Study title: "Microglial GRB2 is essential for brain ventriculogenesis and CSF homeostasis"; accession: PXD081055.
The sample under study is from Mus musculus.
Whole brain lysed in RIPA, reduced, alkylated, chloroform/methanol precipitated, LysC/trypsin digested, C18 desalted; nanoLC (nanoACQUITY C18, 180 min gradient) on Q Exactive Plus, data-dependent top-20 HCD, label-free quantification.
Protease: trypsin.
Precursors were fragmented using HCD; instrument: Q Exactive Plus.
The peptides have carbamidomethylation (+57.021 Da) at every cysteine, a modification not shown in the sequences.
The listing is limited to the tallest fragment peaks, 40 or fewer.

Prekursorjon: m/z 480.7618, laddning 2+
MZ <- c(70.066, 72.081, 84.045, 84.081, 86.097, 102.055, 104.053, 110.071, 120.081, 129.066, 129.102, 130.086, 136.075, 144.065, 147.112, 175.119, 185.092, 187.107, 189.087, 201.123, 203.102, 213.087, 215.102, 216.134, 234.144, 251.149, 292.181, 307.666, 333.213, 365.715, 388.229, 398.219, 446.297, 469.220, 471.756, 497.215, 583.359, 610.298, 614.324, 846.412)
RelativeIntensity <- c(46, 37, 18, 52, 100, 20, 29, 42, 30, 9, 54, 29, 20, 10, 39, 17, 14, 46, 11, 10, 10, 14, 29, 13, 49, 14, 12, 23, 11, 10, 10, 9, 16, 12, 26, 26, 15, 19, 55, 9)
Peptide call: ETFHLVSK
Assignment confidence: 99%
Competing matches: nothing close
Modified residues: none | Calculated mass: 959.5076 Da | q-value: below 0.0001 | Stretches of unproven order: E1-T2
Ions assigned:
ion	m/z
Imm-L/I	86.10
y1-H2O	129.10
Imm-K-NH3	84.08
y2	234.14
int VS	187.11
Imm-H	110.07
y1	147.11
Imm-V	72.08
Imm-F	120.08
y1-NH3	130.09
precursor-H2O++	471.76
b4-H2O	497.22
a1	102.06
b5-H2O	610.30
Imm-E-H2O	84.05
y4	446.30
y5	583.36
int HL	251.15
b2-H2O	213.09
y2-H2O	216.13
y5++	292.18
y3	333.21
y6++	365.72
a2	203.10
int FHL	398.22